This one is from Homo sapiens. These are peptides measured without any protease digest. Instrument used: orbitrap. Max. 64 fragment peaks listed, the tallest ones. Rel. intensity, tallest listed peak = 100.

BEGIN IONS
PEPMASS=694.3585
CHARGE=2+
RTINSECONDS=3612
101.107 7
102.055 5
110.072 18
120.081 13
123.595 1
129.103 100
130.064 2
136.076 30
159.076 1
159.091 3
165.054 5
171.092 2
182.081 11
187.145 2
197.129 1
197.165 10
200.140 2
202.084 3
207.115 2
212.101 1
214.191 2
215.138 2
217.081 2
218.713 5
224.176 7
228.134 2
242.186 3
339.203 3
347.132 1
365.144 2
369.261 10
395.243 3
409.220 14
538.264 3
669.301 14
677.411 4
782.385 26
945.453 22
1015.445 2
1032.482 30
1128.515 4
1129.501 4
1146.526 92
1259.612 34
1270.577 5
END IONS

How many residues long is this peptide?
The peptide is 11 residues long.

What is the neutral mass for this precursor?
1386.702 Da. Working: subtract the proton mass 1.00728 from the m/z, then multiply by 2.

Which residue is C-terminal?
Y, that is, tyrosine.

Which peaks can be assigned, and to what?
* 101.107 = a1
* 102.055 = imm(E)
* 136.076 = imm(Y)
* 182.081 = y1
* 200.140 = internal-IN-CO
* 202.084 = internal-NS
* 214.191 = a2
* 224.176 = b2-H2O
* 228.134 = internal-IN
* 242.186 = b2
* 339.203 = b3-NH3
* 347.132 = internal-NSY-H2O
* 365.144 = internal-NSY
* 409.220 = y3
* 538.264 = y4
* 669.301 = y5
* 782.385 = y6
* 945.453 = y7
* 1032.482 = y8
* 1128.515 = y9-H2O
* 1129.501 = y9-NH3
* 1146.526 = y9
* 1259.612 = y10

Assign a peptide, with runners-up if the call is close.
KINSYLMEARY 0.99

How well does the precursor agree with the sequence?
Compared with the calculated m/z (694.3556), the error amounts to +4.2 ppm.

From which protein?
Nesprin-1 (SYNE1, Q8NF91), residues 7141 to 7151.

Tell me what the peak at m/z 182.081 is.
Identity of m/z 182.081: y1 - the last residue (Y), charge 1+.